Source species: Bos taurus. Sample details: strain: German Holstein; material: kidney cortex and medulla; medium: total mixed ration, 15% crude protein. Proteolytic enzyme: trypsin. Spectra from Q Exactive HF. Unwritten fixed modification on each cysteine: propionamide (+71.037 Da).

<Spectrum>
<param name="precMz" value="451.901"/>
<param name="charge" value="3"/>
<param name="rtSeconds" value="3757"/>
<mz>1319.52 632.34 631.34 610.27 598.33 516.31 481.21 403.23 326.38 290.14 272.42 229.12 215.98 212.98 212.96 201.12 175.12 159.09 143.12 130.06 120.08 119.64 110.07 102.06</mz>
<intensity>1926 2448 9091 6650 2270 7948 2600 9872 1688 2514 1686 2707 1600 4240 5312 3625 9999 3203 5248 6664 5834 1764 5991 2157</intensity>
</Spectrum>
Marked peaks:
110.07,imm H
159.09,imm W
175.12,y_1
201.12,internal LD-CO
229.12,internal LD
290.14,y_2
403.23,y_3
516.31,y_4
610.27,b_5
631.34,y_5
Possible sequences:
  HTQWGLDLLDR 0.99
Calculated mass: 1352.6837 Da; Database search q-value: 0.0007; Protein: Thyroid hormone receptor interactor 10 (TRIP10, A2VDU0); Residues: 17-27; Protein's organism: Bos taurus; Neutral mass: 1352.681 Da; Order not fixed by the main ion series: H1-G5